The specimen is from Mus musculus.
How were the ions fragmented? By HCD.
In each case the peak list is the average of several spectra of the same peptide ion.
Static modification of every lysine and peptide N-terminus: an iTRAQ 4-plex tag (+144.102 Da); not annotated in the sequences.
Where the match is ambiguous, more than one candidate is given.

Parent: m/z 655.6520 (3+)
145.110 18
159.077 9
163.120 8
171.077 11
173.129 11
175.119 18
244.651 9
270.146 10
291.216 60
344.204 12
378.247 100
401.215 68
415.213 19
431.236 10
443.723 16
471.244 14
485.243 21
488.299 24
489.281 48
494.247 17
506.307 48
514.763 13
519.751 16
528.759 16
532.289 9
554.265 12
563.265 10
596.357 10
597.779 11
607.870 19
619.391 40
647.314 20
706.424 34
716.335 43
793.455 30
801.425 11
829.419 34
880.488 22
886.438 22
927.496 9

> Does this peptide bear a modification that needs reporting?
Reportable modification: yes; phosphorylation on S6.

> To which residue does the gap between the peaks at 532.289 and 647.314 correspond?
For a gap of 115.025, the match is aspartate (D), with residue mass 115.027.

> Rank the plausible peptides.
AQSTDS(ph)LGTSSSLQSK (firm)

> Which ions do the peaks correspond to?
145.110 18 whole tag
159.077 9 int(GT)
163.120 8 unassigned
171.077 11 unassigned
173.129 11 unassigned
175.119 18 unassigned
244.651 9 y3-H2O^2
270.146 10 unassigned
291.216 60 y1
344.204 12 b2
378.247 100 y2
401.215 68 unassigned
415.213 19 unassigned
431.236 10 b3
443.723 16 unassigned
471.244 14 unassigned
485.243 21 unassigned
488.299 24 y3-H2O
489.281 48 y3-NH3
494.247 17 unassigned
506.307 48 y3
514.763 13 unassigned
519.751 16 unassigned
528.759 16 unassigned
532.289 9 b4
554.265 12 unassigned
563.265 10 unassigned
596.357 10 unassigned
597.779 11 unassigned
607.870 19 unassigned
619.391 40 y4
647.314 20 b5
706.424 34 y5
716.335 43 b6-H3PO4
793.455 30 y6
801.425 11 unassigned
829.419 34 b7-H3PO4
880.488 22 y7
886.438 22 b8-H3PO4
927.496 9 unassigned

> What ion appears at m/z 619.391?
The peak at m/z 619.391 is the ion y4, which here means the last 4 residues (LQSK), charge 1+.

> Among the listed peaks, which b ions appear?
b2, b3, b4 and b5.

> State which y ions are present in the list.
y1, y2, y3, y4, y5, y6 and y7.

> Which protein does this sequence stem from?
Rab GTPase-binding effector protein 1 (Rabep1, O35551), residues 405 to 420.